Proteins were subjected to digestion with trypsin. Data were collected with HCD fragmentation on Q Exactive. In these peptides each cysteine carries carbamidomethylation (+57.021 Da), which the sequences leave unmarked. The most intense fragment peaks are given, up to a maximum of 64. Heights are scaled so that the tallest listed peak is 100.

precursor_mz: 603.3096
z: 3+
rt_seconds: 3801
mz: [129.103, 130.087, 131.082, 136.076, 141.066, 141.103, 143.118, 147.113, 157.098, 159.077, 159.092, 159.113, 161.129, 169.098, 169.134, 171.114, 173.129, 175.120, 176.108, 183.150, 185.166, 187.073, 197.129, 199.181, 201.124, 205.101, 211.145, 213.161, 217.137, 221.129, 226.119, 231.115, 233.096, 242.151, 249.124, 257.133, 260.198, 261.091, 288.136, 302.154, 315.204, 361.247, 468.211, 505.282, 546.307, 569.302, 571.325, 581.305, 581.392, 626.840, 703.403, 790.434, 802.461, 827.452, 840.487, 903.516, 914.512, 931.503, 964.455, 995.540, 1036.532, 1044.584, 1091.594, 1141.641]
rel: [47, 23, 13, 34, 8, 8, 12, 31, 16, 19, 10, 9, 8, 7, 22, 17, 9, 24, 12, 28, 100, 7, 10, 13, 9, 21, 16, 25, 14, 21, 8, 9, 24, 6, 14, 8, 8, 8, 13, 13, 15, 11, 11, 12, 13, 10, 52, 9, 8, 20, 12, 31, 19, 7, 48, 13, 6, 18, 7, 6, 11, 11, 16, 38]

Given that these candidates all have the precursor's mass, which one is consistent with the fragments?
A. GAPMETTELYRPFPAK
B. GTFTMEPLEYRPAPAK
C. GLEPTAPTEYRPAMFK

The peptide is GTFTMEPLEYRPAPAK (B).

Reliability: very high
Peak identities: 147.113 [y(1)], 315.204 [y(3)], 242.151 [y(5)++], 802.461 [y(7)], 931.503 [y(8)], 1044.584 [y(9)], 1141.641 [y(10)], 571.325 [y(10)++], 159.077 [b(2)], 129.103 [y(1)-H2O], 130.087 [y(1)-NH3], 201.124 [y(2)-NH3], 626.840 [y(11)-H2O++], 141.066 [b(2)-H2O], 288.136 [b(3)-H2O], 131.082 [a(2)], 136.076 [immonium Y]